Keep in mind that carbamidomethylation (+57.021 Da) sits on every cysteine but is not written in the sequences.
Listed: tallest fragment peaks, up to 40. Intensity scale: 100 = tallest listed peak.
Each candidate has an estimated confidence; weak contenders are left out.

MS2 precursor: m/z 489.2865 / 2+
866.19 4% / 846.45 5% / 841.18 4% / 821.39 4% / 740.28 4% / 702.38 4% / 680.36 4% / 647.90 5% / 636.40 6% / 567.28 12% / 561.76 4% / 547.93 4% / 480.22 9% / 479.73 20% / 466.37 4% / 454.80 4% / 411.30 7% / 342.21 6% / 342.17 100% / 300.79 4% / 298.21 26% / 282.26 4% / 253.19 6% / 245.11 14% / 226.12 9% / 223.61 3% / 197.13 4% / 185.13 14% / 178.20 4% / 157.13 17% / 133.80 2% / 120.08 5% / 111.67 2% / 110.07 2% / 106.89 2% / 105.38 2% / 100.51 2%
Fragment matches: 245.11 is y2 | 342.17 is y3 | 567.28 is y5 | 680.36 is y6 | 185.13 is b2 | 298.21 is b3 | 411.30 is b4 | 157.13 is a2 | 226.12 is int. PQ
Peptide call: AILLPQPPE - secure, 99%
Modified residues: none | Elemental formula: C46H76N10O13 | Bonds covered: 5 of 8

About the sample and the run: Experimental condition: run type: standard. Fragmented using HCD. Origin: chemical peptide synthesis.